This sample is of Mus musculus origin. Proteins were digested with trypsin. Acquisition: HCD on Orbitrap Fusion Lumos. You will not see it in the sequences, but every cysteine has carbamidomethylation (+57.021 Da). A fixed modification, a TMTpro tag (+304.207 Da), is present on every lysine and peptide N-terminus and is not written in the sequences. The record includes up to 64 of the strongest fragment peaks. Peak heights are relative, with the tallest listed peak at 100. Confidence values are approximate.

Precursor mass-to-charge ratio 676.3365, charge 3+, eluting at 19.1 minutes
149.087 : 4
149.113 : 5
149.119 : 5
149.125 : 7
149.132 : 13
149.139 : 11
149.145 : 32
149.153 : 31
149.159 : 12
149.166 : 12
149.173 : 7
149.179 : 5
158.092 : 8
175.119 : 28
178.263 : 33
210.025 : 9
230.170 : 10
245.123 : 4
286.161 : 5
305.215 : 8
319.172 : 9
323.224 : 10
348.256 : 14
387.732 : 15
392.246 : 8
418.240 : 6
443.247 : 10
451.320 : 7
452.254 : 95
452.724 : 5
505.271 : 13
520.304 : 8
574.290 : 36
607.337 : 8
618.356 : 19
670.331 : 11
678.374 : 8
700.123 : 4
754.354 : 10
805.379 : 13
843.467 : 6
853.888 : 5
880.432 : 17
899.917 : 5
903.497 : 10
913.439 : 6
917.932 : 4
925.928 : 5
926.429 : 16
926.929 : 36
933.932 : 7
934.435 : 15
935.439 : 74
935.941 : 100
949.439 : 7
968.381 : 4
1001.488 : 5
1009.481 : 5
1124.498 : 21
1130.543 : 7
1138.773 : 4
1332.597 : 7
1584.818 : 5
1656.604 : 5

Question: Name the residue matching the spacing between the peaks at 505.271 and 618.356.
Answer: gap=113.085; residue=leucine or isoleucine (L/I); residue mass=113.084

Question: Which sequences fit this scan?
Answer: NTSASDEDERLSVGSR (0.99)

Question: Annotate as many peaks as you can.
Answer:
ion	m/z
y1-NH3	158.092
y1	175.119
y2-NH3	245.123
whole tag	305.215
y3	319.172
y7++	387.732
y4	418.240
y8-H2O++	443.247
y8++	452.254
y5	505.271
b2	520.304
y10++	574.290
b3	607.337
y6	618.356
p-H2O+++	670.331
b4	678.374
y14++	754.354
b12++	805.379
b6	880.432
y8	903.497
b15-H2O++	917.932
y9-NH3	1001.488
b7	1009.481
b8	1124.498
y10-NH3	1130.543
y12-NH3	1332.597

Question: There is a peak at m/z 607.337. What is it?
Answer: The m/z 607.337 peak is b3, meaning the first 3 residues (NTS), charge 1+.

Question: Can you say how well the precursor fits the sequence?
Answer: A theoretical m/z of 676.3369 puts the error at -0.5 ppm.

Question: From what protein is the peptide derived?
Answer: Isoform 2 of Leucine-rich repeat flightless-interacting protein 1 (Lrrfip1, Q3UZ39-2), residues 86 to 101 (not unique: other genes encoding it, 4).